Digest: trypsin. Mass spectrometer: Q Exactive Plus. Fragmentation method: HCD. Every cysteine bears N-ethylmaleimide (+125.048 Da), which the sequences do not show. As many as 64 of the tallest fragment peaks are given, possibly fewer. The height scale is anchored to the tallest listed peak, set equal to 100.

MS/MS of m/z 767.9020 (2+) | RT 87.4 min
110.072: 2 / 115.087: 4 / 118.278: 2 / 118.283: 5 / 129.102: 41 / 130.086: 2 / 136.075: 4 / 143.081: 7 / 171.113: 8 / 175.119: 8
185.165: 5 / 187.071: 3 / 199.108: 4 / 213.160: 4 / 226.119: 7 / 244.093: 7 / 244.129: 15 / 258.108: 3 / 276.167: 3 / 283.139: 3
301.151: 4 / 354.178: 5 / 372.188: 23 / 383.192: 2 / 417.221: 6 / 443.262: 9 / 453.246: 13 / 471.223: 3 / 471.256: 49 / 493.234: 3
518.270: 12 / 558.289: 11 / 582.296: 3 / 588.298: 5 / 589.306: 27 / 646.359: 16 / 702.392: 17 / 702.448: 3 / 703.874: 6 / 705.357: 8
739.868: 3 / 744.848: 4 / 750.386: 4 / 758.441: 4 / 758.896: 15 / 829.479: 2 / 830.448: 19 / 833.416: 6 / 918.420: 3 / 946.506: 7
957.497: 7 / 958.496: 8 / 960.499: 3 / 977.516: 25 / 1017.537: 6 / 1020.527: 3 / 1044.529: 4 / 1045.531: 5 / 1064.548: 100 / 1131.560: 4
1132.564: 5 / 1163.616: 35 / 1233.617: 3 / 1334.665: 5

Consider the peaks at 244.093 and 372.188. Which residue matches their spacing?
The match is lysine (K): gap 128.095, residue mass 128.095.

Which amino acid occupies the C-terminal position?
R, arginine.

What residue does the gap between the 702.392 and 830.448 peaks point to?
Gap: 128.056 | Match: glutamine (Q) | Residue mass: 128.059

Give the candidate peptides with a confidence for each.
AGDKVSFQIATNQR - 99%

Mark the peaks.
175.119 y1 +R
417.221 y3 +NQ
518.270 y4 +T
589.306 y5 +A
702.392 y6 +I
830.448 y7 +Q
977.516 y8 +F
1064.548 y9 +S
1163.616 y10 +V
646.359 y11++ +K
703.874 y12++ +D
244.093 b3 +AGD
372.188 b4 +K
471.256 b5 +V
558.289 b6 +S
705.357 b7 +F
833.416 b8 +Q
946.506 b9 +I
1017.537 b10 +A
960.499 y8-NH3
354.178 b4-H2O
453.246 b5-H2O
443.262 a5
758.896 p-H2O++
244.129 internal DK
301.151 internal GDK

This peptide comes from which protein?
RNA-binding protein Unr (Unr, B7Z0E2), residues 314 to 327; the same sequence is also encoded elsewhere (other genes: 1).